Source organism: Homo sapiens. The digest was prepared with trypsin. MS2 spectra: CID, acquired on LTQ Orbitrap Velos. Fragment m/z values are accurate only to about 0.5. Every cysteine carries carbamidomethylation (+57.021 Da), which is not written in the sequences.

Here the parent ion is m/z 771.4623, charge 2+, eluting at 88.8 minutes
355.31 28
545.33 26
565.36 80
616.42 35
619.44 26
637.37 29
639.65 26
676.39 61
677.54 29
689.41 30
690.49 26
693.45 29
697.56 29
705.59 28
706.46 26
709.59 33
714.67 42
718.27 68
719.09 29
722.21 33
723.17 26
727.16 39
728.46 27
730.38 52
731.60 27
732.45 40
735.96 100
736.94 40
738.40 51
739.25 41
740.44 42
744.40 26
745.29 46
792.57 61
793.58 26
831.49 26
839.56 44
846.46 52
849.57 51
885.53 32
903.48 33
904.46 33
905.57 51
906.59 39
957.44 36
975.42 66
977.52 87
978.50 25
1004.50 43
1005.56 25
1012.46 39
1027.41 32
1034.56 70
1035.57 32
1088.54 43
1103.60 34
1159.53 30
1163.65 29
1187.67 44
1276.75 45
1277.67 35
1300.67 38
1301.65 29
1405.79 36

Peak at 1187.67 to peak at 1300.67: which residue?
Difference 113.00, in line with leucine or isoleucine (L/I) (residue mass 113.08).

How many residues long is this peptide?
13 residues long.

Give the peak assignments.
977.52	b8
565.36	y5
1034.56	y9
792.57	y7
905.57	y8
849.57	b7
1276.75	y11
1187.67	b10
1300.67	b11
1405.79	y12
1277.67	y11 M+1
1035.57	y9 M+1
1301.65	b11 M+1
1163.65	y10
693.45	y6
637.37	b5
355.31	y3
619.44	b5-H2O
793.58	y7 M+1
831.49	b7-H2O
978.50	b8 M+1

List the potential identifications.
K(+8.01)ELEEIVQPIISK(+8.01) - 99%